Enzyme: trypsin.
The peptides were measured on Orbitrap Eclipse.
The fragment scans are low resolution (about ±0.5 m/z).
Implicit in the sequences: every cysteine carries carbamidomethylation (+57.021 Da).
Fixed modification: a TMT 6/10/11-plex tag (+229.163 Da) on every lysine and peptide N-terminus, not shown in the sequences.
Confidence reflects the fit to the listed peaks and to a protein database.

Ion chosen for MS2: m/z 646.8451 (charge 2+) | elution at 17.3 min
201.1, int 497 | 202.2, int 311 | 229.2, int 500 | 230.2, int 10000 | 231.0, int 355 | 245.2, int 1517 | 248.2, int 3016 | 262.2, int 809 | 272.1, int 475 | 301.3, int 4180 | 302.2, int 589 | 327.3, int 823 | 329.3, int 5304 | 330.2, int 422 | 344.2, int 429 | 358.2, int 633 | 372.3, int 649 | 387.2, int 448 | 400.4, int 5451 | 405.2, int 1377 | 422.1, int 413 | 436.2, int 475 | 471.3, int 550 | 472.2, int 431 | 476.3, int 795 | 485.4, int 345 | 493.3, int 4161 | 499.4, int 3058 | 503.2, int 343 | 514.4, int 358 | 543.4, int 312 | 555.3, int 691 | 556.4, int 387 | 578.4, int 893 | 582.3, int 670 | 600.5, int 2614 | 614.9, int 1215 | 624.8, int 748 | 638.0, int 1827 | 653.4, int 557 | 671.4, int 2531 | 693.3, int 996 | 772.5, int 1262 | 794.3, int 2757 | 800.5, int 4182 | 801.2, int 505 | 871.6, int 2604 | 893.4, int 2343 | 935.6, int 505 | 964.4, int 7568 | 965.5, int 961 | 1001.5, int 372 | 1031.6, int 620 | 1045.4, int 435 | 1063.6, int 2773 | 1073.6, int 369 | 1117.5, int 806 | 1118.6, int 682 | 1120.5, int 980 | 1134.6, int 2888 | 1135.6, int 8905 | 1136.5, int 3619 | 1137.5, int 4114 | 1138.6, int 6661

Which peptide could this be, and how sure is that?
VAVTAEACSR [very strong, 99%]

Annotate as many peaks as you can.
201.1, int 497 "unassigned" | 202.2, int 311 "unassigned" | 229.2, int 500 "unassigned" | 230.2, int 10000 "unassigned" | 231.0, int 355 "unassigned" | 245.2, int 1517 "y2-NH3" | 248.2, int 3016 "unassigned" | 262.2, int 809 "y2" | 272.1, int 475 "unassigned" | 301.3, int 4180 "a1" | 302.2, int 589 "unassigned" | 327.3, int 823 "unassigned" | 329.3, int 5304 "b1" | 330.2, int 422 "unassigned" | 344.2, int 429 "unassigned" | 358.2, int 633 "unassigned" | 372.3, int 649 "a2" | 387.2, int 448 "unassigned" | 400.4, int 5451 "b2" | 405.2, int 1377 "y3-NH3" | 422.1, int 413 "y3" | 436.2, int 475 "unassigned" | 471.3, int 550 "a3" | 472.2, int 431 "unassigned" | 476.3, int 795 "y4-NH3" | 485.4, int 345 "unassigned" | 493.3, int 4161 "y4" | 499.4, int 3058 "b3" | 503.2, int 343 "unassigned" | 514.4, int 358 "unassigned" | 543.4, int 312 "unassigned" | 555.3, int 691 "unassigned" | 556.4, int 387 "unassigned" | 578.4, int 893 "unassigned" | 582.3, int 670 "b4-H2O" | 600.5, int 2614 "b4" | 614.9, int 1215 "unassigned" | 624.8, int 748 "unassigned" | 638.0, int 1827 "precursor-H2O++" | 653.4, int 557 "b5-H2O" | 671.4, int 2531 "b5" | 693.3, int 996 "y6" | 772.5, int 1262 "a6" | 794.3, int 2757 "y7" | 800.5, int 4182 "b6" | 801.2, int 505 "unassigned" | 871.6, int 2604 "b7" | 893.4, int 2343 "y8" | 935.6, int 505 "unassigned" | 964.4, int 7568 "y9" | 965.5, int 961 "y9 isotope" | 1001.5, int 372 "unassigned" | 1031.6, int 620 "b8" | 1045.4, int 435 "unassigned" | 1063.6, int 2773 "unassigned" | 1073.6, int 369 "unassigned" | 1117.5, int 806 "unassigned" | 1118.6, int 682 "b9" | 1120.5, int 980 "unassigned" | 1134.6, int 2888 "unassigned" | 1135.6, int 8905 "unassigned" | 1136.5, int 3619 "unassigned" | 1137.5, int 4114 "unassigned" | 1138.6, int 6661 "unassigned"